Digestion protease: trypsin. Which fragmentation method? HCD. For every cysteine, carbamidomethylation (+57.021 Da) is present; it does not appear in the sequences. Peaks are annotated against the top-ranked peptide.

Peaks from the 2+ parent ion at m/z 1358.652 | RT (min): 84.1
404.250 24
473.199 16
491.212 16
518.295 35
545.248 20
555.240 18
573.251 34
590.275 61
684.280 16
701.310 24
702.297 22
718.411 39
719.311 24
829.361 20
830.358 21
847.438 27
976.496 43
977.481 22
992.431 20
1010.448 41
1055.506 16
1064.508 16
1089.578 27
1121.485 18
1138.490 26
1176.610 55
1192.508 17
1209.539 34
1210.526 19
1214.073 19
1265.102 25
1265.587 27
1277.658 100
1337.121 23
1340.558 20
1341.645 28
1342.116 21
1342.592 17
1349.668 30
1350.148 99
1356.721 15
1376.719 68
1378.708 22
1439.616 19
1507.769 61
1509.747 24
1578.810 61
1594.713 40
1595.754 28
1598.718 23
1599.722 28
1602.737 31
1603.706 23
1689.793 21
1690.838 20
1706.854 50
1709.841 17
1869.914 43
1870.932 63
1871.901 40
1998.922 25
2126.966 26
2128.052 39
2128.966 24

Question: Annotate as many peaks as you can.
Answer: y3 (404.250) | b5-H2O (473.199) | b5 (491.212) | y4 (518.295) | b6-NH3 (573.251) | b6 (590.275) | b7-H2O (701.310) | b7-NH3 (702.297) | y6 (718.411) | b7 (719.311) | b8-H2O (829.361) | b8-NH3 (830.358) | y7 (847.438) | y8 (976.496) | b9-H2O (992.431) | b9 (1010.448) | y18-NH3++ (1055.506) | y9 (1089.578) | b10-NH3 (1121.485) | b10 (1138.490) | y10 (1176.610) | b11-NH3 (1192.508) | b11 (1209.539) | y21++ (1214.073) | y11 (1277.658) | b12 (1340.558) | prec-H2O++ (1349.668) | prec-NH3++ (1350.148) | y12 (1376.719) | y13 (1507.769) | y14 (1578.810) | y15 (1706.854) | y16 (1869.914) | y16 13C (1870.932) | b18 (1998.922)

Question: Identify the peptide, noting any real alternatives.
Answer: TSTSNVEQYQAMVTSLEESLNKEK, 0.99

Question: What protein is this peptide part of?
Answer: Nucleoprotein TPR (TPR, P12270), residues 957 to 980.

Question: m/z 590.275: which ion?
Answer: The m/z 590.275 peak is b6, meaning the first 6 residues (TSTSNV), charge 1+.

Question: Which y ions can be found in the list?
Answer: y3, y4, y6, y7, y8, y9, y10, y11, y12, y13, y14, y15, y16 and y21.

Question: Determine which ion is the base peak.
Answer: m/z 1277.658 is y11: the last 11 residues (TSLEESLNKEK), charge 1+.